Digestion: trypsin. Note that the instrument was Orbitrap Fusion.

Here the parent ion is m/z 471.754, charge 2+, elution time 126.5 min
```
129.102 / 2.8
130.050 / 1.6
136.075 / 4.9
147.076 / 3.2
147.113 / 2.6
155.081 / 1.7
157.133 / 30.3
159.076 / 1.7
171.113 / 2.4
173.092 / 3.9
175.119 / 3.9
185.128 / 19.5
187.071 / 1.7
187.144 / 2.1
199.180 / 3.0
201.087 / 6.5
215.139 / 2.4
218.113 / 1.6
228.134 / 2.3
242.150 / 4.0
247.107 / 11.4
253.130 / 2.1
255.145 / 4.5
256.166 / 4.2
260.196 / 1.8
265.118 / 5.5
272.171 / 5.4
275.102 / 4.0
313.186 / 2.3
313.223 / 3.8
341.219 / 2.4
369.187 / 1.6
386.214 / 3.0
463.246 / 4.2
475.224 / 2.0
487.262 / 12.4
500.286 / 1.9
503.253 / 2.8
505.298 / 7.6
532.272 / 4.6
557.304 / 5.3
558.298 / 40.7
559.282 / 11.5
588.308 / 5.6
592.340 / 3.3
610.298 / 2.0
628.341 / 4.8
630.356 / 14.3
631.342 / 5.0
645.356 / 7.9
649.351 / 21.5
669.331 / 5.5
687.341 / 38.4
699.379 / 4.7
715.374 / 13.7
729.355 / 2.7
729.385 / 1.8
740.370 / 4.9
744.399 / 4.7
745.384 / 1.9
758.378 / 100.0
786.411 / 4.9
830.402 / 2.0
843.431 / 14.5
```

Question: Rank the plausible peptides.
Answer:
* ALAEATNPR: 0.99

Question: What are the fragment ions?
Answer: internal-AT-H2O 155.081; a2 157.133; internal-AT 173.092; y1 175.119; b2 185.128; internal-AE 201.087; y2-NH3 255.145; b3 256.166; y2 272.171; y3-NH3 369.187; y3 386.214; y4 487.262; y5 558.298; y6-H2O 669.331; y6 687.341; y7-H2O 740.370; y7 758.378

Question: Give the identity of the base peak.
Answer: m/z: 758.378 | Ion: y7 | Description: the last 7 residues (AEATNPR), charge 1+